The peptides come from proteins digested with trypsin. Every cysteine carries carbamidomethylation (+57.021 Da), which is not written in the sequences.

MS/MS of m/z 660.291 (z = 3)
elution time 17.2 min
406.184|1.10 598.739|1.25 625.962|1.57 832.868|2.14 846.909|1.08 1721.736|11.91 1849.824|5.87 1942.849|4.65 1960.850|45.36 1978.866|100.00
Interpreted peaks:
  832.868 y15++
  1721.736 y16+
  1849.824 y17+
Suggested sequence: EKGGEAVLHTCEDFDGSK 60%
Neutral mass: 1977.851 Da